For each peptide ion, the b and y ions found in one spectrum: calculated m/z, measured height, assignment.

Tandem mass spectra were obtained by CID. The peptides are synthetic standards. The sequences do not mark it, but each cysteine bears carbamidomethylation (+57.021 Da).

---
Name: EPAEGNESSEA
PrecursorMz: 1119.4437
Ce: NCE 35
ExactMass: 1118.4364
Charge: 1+
productMz: [484.20, 636.25, 693.27, 727.29, 814.32, 822.31, 893.35, 901.35, 1030.40]
relInt: [5, 10, 20, 20, 20, 60, 45, 20, 100]
ion: ["b5", "y6", "y7", "b7", "b8", "y8", "y9", "b9", "b10"]

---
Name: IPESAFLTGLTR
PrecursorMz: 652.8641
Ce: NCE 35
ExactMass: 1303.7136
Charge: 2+
productMz: [211.14, 276.17, 340.19, 389.25, 427.22, 446.27, 498.26, 547.32, 596.32, 645.32, 660.40, 758.41, 807.47, 859.46, 878.51, 965.54, 1094.58, 1191.64]
relInt: [2, 2, 3, 2, 2, 11, 5, 17, 100, 5, 14, 3, 27, 1, 9, 20, 14, 4]
ion: ["b2", "y2", "b3", "y3", "b4", "y4", "b5", "y5", "y11²⁺", "b6", "y6", "b7", "y7", "b8", "y8", "y9", "y10", "y11"]

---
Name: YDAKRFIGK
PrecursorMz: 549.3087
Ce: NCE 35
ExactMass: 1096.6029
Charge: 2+
productMz: [204.13, 232.65, 239.62, 279.10, 317.22, 350.13, 410.26, 447.75, 464.29, 467.78, 476.26, 620.39, 634.33, 748.48, 781.40, 819.52, 894.48, 934.55, 951.50]
relInt: [5, 3, 1, 6, 2, 2, 100, 5, 5, 12, 4, 7, 2, 5, 2, 7, 13, 3, 10]
ion: ["y2", "y4²⁺", "b4²⁺", "b2", "y3", "b3", "y7²⁺", "b7²⁺", "y4", "y8²⁺", "b8²⁺", "y5", "b5", "y6", "b6", "y7", "b7", "y8", "b8"]

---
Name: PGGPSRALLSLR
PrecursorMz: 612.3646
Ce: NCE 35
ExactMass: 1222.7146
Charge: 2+
productMz: [175.12, 212.10, 276.65, 288.20, 309.16, 312.17, 336.72, 368.71, 375.24, 396.19, 414.77, 425.25, 458.29, 468.77, 488.32, 506.82, 525.31, 535.33, 552.29, 563.84, 601.40, 623.33, 672.44, 736.41, 828.54, 849.49, 915.57, 936.53, 1012.63, 1049.61, 1069.65]
relInt: [15, 6, 3, 8, 2, 4, 2, 9, 22, 2, 1, 13, 1, 13, 19, 10, 9, 29, 23, 18, 21, 6, 66, 27, 3, 59, 1, 35, 2, 100, 2]
ion: ["y1", "b3", "b6²⁺", "y2", "b4", "b7²⁺", "y6²⁺", "b8²⁺", "y3", "b5", "y7²⁺", "b9²⁺", "y8²⁺", "b10²⁺", "y4", "y9²⁺", "b11²⁺", "y10²⁺", "b6", "y11²⁺", "y5", "b7", "y6", "b8", "y7", "b9", "y8", "b10", "y9", "b11", "y10"]

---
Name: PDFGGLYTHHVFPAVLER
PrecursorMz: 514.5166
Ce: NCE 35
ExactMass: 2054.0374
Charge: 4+
productMz: [175.12, 209.13, 213.09, 258.66, 304.16, 342.71, 408.86, 416.24, 417.18, 457.89, 490.24, 546.94, 563.26, 565.97, 587.28, 602.83, 612.79, 614.99, 653.36, 684.40, 686.33, 734.85, 770.37, 819.94]
relInt: [3, 2, 2, 4, 6, 100, 4, 4, 27, 53, 6, 3, 8, 1, 12, 1, 15, 7, 3, 23, 69, 3, 45, 12]
ion: ["y1", "y3²⁺", "b2", "y4²⁺", "y2", "y6²⁺", "b11³⁺", "y7²⁺", "b4", "b12³⁺", "b13³⁺", "b15³⁺", "b10²⁺", "y15³⁺", "b6", "y10²⁺", "b11²⁺", "y16³⁺", "y11²⁺", "y6", "b12²⁺", "b13²⁺", "b14²⁺", "y14²⁺"]

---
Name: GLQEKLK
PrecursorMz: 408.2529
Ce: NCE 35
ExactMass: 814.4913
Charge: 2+
productMz: [147.11, 171.11, 259.17, 260.20, 299.17, 323.20, 335.20, 379.74, 388.29, 428.21, 517.33, 556.31, 645.39, 669.39]
relInt: [13, 31, 1, 14, 12, 56, 2, 16, 24, 13, 59, 8, 100, 26]
ion: ["y1", "b2", "y4²⁺", "y2", "b3", "y5²⁺", "b6²⁺", "y6²⁺", "y3", "b4", "y4", "b5", "y5", "b6"]

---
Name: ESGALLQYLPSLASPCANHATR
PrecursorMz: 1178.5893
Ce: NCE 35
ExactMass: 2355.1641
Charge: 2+
productMz: [484.26, 571.31, 598.31, 642.81, 669.34, 691.34, 699.37, 829.37, 862.43, 893.44, 926.43, 949.98, 975.51, 1006.52, 1013.46, 1042.04, 1070.55, 1072.57, 1084.50, 1091.53, 1114.07, 1159.60, 1197.58, 1272.68, 1284.61, 1343.72, 1381.66, 1430.75, 1494.75, 1657.81, 1785.87, 1898.95]
relInt: [2, 2, 1, 2, 1, 2, 2, 4, 6, 2, 19, 3, 10, 4, 19, 1, 6, 1, 16, 2, 6, 4, 5, 2, 3, 4, 100, 4, 21, 12, 5, 2]
ion: ["y4", "b6", "y5", "y12²⁺", "y6", "y13²⁺", "b7", "y7", "b8", "y16²⁺", "y8", "y17²⁺", "b9", "y18²⁺", "y9", "y19²⁺", "y20²⁺", "b10", "y10", "b21²⁺", "y21²⁺", "b11", "y11", "b12", "y12", "b13", "y13", "b14", "y14", "y15", "y16", "y17"]